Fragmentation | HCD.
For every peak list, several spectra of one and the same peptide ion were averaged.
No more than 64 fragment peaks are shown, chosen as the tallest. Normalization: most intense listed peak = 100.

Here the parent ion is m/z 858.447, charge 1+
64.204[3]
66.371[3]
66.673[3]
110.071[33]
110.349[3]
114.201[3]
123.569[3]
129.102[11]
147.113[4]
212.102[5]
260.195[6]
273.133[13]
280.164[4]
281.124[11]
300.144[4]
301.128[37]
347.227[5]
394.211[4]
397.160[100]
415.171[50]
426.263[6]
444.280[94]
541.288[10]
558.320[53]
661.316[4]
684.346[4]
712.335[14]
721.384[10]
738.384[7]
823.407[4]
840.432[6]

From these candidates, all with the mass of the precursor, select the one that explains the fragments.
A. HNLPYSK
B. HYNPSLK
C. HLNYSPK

B (HYNPSLK). In terms of matched b and y ions, the counts are 3 for A, 9 for B and 3 for C.

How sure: 99%
Peaks accounted for:
* 110.071 = H immonium
* 129.102 = y1-18
* 147.113 = y1
* 212.102 = NP internal
* 260.195 = y2
* 273.133 = a2
* 301.128 = b2
* 347.227 = y3
* 415.171 = b3
* 426.263 = y4-18
* 444.280 = y4
* 558.320 = y5
* 684.346 = a6
* 712.335 = b6
* 721.384 = y6
* 840.432 = precursor-18